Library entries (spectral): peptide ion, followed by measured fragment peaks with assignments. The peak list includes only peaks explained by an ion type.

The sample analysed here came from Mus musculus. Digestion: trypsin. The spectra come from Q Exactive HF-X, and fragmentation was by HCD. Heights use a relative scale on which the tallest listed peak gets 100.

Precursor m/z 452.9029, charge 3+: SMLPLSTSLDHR
191.085 100 a2
219.080 68 b2
312.177 97 y2
342.516 11 y9+++
408.204 8 y7++
513.273 20 y9++
627.318 18 y5
728.365 12 y6
815.399 59 y7
928.483 24 y8
P(correct): 99%

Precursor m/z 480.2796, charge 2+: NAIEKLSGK
84.045 15 E-H2O immonium
84.081 52 K-NH3 immonium
86.097 100 L/I immonium
129.102 100 y1-H2O
147.113 32 y1
158.092 43 a2
186.087 37 b2
291.166 11 y3
299.171 11 b3
387.738 7 y7++
532.347 8 y5
661.389 20 y6
774.472 21 y7
P(correct): 99%

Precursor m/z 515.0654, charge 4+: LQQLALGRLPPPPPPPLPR
175.119 17 y1
242.150 17 b2
272.171 9 y2
440.772 45 b8++
482.310 34 y4
497.314 100 b9++
545.840 28 b10++
579.362 81 y5
676.414 71 y6
773.468 26 y7
993.616 6 b9
P(correct): 99%